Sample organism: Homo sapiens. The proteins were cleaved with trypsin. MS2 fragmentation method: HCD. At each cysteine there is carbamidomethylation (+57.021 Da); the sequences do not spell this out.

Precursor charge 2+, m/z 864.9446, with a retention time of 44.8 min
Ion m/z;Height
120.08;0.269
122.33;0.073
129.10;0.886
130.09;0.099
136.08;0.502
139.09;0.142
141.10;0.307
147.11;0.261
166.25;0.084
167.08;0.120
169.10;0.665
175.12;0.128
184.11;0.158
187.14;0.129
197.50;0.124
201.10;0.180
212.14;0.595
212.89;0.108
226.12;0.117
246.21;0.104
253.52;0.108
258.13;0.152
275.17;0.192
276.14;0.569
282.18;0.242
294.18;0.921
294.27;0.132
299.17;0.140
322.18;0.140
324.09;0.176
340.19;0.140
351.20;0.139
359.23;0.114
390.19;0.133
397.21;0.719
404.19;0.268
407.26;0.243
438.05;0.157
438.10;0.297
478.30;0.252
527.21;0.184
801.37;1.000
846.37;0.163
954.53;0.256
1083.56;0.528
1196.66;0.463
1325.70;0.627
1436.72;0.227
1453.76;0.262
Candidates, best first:
- M[Oxidation]KQELEAEYLAIFK - 0.99
Monoisotopic mass: 1727.8804 Da
Mass error: -3.3 ppm
Bonds covered: 9 of 13
Neutral mass: 1727.875 Da
Order not shown by the fragments: M1-K2, A7-L10
Assigned peaks: {"120.08": "Imm-F", "129.10": "y1-H2O", "130.09": "y1-NH3", "136.08": "Imm-Y", "147.11": "y1", "212.14": "b2-CH4SO", "258.13": "b2-H2O", "276.14": "b2", "294.18": "y2", "340.19": "b3-CH4SO", "404.19": "b3", "407.26": "y3", "478.30": "y4", "954.53": "y8", "1083.56": "y9", "1196.66": "y10", "1325.70": "y11", "1436.72": "y12-NH3", "1453.76": "y12"}